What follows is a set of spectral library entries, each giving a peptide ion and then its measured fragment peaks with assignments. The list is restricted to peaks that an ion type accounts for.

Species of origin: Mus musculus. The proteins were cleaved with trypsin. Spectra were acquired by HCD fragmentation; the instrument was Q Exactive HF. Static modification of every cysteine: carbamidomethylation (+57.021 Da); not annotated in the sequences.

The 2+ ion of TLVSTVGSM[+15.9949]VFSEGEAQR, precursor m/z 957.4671
173.129	51	int TV-CO
175.119	197	y1
187.108	75	int VS
187.144	501	a2
201.123	63	int TV
213.160	38	int LV
215.139	999	b2
270.145	205	int VST-H2O
288.155	37	int VST
296.197	111	b3-H2O
303.178	112	y2
314.207	365	b3
374.215	253	y3
383.229	117	b4-H2O
391.164	47	int VGSM[+15.9949]
401.240	93	b4
484.277	321	b5-H2O
502.287	85	b5
503.256	66	y4
560.279	430	y5
583.345	145	b6-H2O
601.356	48	b6
640.367	49	b7-H2O
689.321	182	y6
706.827	47	y13 2+
776.353	563	y7
923.422	654	y8
1022.491	341	y9
1105.527	103	y10-CH4SO
1169.526	140	y10
1192.560	161	y11-CH4SO
1249.582	672	y12-CH4SO
1256.558	221	y11
1295.569	65	y12-H2O
1313.580	878	y12
1348.650	174	y13-CH4SO
1412.648	195	y13
1449.699	68	y14-CH4SO
1513.698	90	y14
1536.731	97	y15-CH4SO
1600.728	139	y15
Conf.: confident

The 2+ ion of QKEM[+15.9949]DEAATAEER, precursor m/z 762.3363
175.119	133	y1
239.150	234	b2-H2O
240.134	306	b2-NH3
386.203	108	b3
504.239	91	y4
605.290	129	y5
676.326	241	y6
698.305	230	y12 2+
730.333	110	y7-NH3
747.364	280	y7
753.334	718	prec-H2O 2+
753.828	999	prec-NH3 2+
876.405	247	y8
991.430	186	y9
1138.457	107	y10
1203.512	117	y11-CH4SO
1267.504	195	y11
Conf.: confident

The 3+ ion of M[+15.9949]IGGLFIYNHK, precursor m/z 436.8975
110.072	283	imm(H)
120.081	999	imm(F)
129.102	201	y1-H2O
130.086	130	y1-NH3
136.076	290	imm(Y)
147.113	214	y1
228.134	146	int IGG
233.132	314	a2
252.109	89	int NH
261.127	80	b2
266.162	124	y2-H2O
281.143	85	y4 2+
284.172	219	y2
311.172	59	b4-CH4SO
375.170	124	b4
381.188	74	y3-NH3
398.215	184	y3
411.219	55	y6 2+
415.173	128	int YNH
424.255	212	b5-CH4SO
460.258	102	a5
488.253	76	b5
544.250	144	y4-NH3
561.278	595	y4
571.324	281	b6-CH4SO
674.362	268	y5
821.431	93	y6
Conf.: confident

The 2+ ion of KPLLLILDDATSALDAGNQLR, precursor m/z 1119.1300
175.119	315	y1
183.149	95	int PL-CO
199.181	54	int LL-CO
209.129	50	b2-NH3
211.144	266	int PL
226.155	293	b2
227.175	113	int LL
288.203	86	y2
321.229	378	b3-H2O
324.228	495	int PLL
339.239	468	b3
340.260	91	int LLL
424.328	67	a4
434.313	95	b4-H2O
437.312	420	int PLLL
452.323	613	b4
537.413	128	a5
547.397	52	b5-H2O
550.397	206	int PLLLI
565.408	859	b5
587.326	168	y5
650.497	145	a6
658.363	999	y6
660.480	48	b6-H2O
663.481	63	int PLLLIL
678.492	907	b6
763.582	60	a7
773.391	242	y7
791.576	484	b7
886.475	160	y8
906.603	267	b8
957.512	160	y9
1021.630	187	b9
1044.544	276	y10
1092.669	150	b10
1110.125	441	prec-H2O 2+
1110.625	675	prec-NH3 2+
1145.592	268	y11
1193.716	88	b11
1216.629	368	y12
1331.657	361	y13
1446.684	483	y14
1559.768	657	y15
1579.897	81	b15
1672.854	361	y16
1785.937	180	y17
1899.023	91	y18
Conf.: confident

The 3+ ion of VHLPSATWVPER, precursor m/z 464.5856
102.055	73	imm(E)
110.072	124	imm(H)
159.092	574	imm(W)
175.119	429	y1
201.111	145	y3 2+
237.135	209	b2
304.162	59	y2
350.219	368	b3
384.187	81	y3-NH3
401.214	999	y3
500.282	285	y4
605.340	87	b6
678.394	54	a7
686.362	220	y5
688.376	155	b7-H2O
706.388	88	b7
892.470	50	b8
Conf.: confident